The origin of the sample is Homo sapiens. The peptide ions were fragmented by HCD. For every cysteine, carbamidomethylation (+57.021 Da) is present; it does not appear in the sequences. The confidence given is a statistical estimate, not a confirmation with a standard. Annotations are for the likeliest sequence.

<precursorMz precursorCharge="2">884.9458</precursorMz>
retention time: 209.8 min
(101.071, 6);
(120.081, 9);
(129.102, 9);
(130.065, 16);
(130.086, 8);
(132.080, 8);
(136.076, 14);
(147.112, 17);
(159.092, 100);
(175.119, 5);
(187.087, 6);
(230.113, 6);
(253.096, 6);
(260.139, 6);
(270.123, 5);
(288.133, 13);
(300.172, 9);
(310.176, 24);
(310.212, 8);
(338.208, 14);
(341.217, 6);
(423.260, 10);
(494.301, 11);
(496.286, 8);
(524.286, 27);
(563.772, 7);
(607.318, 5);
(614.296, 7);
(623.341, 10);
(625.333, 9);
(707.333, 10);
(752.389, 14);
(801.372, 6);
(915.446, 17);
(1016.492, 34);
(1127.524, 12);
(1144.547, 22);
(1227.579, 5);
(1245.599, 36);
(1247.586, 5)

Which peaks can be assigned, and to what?
W immonium 159.092 | y10 1245.599 | y8 1016.492 | b4 524.286 | y2 310.176 | y9 1144.547 | y7 915.446 | y1 147.112 | Y immonium 136.076 | b3 338.208 | y6 752.389 | internal-WT 288.133 | y9-NH3 1127.524 | y4 494.301 | y5 623.341 | y11-H2O(2+) 707.333 | y3 423.260 | b5 625.333 | y1-H2O 129.102 | internal-IW 300.172 | y1-NH3 130.086 | a3 310.212 | y9-H2O(2+) 563.772 | y10-H2O(2+) 614.296 | Q immonium 101.071 | internal-TQ 230.113 | internal-WT-CO 260.139 | internal-WT-H2O 270.123 | y10-H2O 1227.579 | b5-H2O 607.318

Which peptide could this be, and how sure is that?
[Gln->pyro-Glu]-QLIWTQTYEEALYK
Reliability: confident

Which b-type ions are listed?
b3, b4 and b5.

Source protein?
Anterior gradient protein 2 homolog (AGR2, O95994), residues 51 to 64.